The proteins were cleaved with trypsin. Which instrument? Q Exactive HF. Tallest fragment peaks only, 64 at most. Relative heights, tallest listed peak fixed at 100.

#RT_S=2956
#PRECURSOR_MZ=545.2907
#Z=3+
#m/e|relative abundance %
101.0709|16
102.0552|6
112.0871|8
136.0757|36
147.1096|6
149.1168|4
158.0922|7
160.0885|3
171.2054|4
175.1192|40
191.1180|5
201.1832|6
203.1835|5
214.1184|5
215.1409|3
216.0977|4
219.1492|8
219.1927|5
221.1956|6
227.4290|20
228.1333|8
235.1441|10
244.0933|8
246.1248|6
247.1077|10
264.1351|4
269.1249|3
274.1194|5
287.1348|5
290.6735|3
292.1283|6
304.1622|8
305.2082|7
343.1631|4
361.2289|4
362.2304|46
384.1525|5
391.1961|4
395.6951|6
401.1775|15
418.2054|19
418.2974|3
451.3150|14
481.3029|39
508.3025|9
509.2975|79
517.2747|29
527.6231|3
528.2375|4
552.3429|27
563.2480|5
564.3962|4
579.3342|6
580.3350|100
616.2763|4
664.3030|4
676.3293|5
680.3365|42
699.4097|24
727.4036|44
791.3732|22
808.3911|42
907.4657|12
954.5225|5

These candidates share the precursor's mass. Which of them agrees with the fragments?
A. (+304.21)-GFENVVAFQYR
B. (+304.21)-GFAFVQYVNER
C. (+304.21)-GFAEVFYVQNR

Candidate B, (+304.21)-GFAFVQYVNER. Ion types: b and y; matched: 3 for A, 12 for B and 4 for C.

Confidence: 99%
Matched peaks: {"b3": 580.3350, "b2": 509.2975, "b1": 362.2304, "b4": 727.4036, "y6": 808.3911, "y5": 680.3365, "y1": 175.1192, "a2": 481.3029, "immonium Y": 136.0757, "y4": 517.2747, "a3": 552.3429, "a4": 699.4097, "y6-NH3": 791.3732, "y3": 418.2054, "immonium Q": 101.0709, "y3-NH3": 401.1775, "y7": 907.4657, "y2": 304.1622, "internal VQ": 228.1333, "immonium R-NH3": 112.0871, "internal NE": 244.0933, "y1-NH3": 158.0922, "immonium E": 102.0552, "internal QY": 292.1283, "y6-H2O 2+": 395.6951, "b6": 954.5225, "internal VN": 214.1184, "y2-NH3": 287.1348, "internal QY-CO": 264.1351, "internal NE-CO": 216.0977, "internal VQY": 391.1961, "internal VNE": 343.1631}